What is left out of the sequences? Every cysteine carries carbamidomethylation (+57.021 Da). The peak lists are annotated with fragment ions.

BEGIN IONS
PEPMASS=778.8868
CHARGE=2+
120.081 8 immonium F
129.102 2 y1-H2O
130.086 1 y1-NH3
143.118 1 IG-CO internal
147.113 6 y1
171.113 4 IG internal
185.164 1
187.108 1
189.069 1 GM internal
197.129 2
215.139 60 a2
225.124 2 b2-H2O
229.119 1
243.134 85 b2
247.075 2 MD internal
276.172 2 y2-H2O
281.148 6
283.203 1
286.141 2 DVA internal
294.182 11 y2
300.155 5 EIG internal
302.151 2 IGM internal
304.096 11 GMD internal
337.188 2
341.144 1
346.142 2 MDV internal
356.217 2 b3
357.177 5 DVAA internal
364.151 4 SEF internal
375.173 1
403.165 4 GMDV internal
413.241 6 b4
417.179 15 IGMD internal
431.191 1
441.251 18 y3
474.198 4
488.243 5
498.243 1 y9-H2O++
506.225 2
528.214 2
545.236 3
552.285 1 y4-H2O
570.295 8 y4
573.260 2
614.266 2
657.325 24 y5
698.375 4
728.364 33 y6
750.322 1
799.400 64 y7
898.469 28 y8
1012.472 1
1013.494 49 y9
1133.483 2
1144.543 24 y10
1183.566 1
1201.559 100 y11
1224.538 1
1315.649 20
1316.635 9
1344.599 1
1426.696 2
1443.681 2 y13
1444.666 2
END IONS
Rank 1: IEIGMDVAASEFFK (0.99)
Modified residues: none | Precursor error: -0.1 ppm | Share of listed intensity explained: 87% | Backbone bonds with an ion: 13 of 13 | Observed mass: 1555.759 Da

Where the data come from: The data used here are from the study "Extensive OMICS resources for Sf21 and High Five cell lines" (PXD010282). Species in the dataset: Spodoptera frugiperda and Trichoplusia ni. Experimental condition: strain: High Five; material: cells; extract: tryptic peptides, high pH reversed-phase prefractionated; method: MaxQuant Andromeda peak list, HCD FTMS. The digesting enzyme was trypsin. Multiply charged fragments may be listed at their singly charged m/z, since the data were charge-deconvoluted.